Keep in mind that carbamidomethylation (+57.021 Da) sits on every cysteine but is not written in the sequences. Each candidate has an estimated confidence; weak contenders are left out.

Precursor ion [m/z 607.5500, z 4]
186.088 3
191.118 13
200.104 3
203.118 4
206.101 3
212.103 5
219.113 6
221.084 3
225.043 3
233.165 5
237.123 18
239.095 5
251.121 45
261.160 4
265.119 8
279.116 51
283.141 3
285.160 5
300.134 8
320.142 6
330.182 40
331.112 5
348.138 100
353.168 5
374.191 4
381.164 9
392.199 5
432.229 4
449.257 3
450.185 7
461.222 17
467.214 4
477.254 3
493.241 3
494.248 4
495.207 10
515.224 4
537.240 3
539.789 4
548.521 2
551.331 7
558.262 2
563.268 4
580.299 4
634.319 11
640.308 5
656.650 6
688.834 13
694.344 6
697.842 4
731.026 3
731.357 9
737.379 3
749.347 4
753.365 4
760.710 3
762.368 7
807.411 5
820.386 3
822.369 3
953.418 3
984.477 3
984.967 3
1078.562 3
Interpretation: FAQLSELHCDKLHVDPENFK (fairly high, 90%)
Modifications: only the fixed ones | Elemental formula: C108H163N29O33S | Calculated mass: 2426.1689 Da | Intensity explained: 10% | Precursor neutral mass: 2426.171 Da
Matched peaks:
ion	m/z
a2	191.118
b2	219.113
y8^2+	493.241
y5	634.319
y16^3+	656.650
y17^3+	694.344
y6	749.347
y19^3+	760.710
y16^2+	984.477

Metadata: Taxon: Homo sapiens. These are HCD spectra.